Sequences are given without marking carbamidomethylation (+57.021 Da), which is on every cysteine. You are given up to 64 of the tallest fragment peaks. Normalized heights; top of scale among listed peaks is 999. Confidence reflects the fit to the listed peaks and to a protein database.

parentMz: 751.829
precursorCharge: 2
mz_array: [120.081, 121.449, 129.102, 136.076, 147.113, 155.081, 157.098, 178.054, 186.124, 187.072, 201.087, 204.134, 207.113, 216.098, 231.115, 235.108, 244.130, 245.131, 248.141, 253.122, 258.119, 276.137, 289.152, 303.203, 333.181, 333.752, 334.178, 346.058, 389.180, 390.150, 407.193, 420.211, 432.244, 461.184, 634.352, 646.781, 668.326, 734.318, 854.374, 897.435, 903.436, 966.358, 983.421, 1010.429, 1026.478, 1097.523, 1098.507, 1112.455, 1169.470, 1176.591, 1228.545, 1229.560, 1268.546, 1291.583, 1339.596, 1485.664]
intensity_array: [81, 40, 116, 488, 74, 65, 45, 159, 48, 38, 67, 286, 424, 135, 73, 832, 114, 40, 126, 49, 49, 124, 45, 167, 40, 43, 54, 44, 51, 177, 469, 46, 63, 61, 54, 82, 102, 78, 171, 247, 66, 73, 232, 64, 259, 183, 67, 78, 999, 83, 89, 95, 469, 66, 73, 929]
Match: YAVGEECDFEVGK
Match confidence: confident
Mods: only the fixed ones | Molecular formula: C65H95N15O24S | Calculated monoisotopic mass: 1501.6395 Da | Matched intensity: 51% | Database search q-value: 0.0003 | Protein: Tyrosine-protein kinase BAZ1B (BAZ1B, Q9UIG0) | Species: Homo sapiens | Neutral mass: 1501.643 Da
Annotated peaks: 1169.470 y10; 235.108 b2; 136.076 Y immonium; 1268.546 y11; 207.113 a2; 204.134 y2; 983.421 y8; 854.374 y7; 303.203 y3; 129.102 y1-H2O; 120.081 F immonium; 1112.455 y9; 147.113 y1; 1339.596 y12; 432.244 y4; 334.178 b3; 186.124 y2-H2O; 157.098 int(VG); 187.072 int(GE)

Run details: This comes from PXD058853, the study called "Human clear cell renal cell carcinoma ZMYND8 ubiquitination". Sample source (organism): Homo sapiens. Conditions of this sample: strain: HEK293T; material: cell lysate immunoprecipitate; genotype: overexpression of tagged ZMYND8, ubiquitin and SPOP. Proteolytic enzyme: trypsin. Mass spectrometer: LTQ Orbitrap Elite. Multiply charged fragments may be listed at their singly charged m/z, since the data were charge-deconvoluted.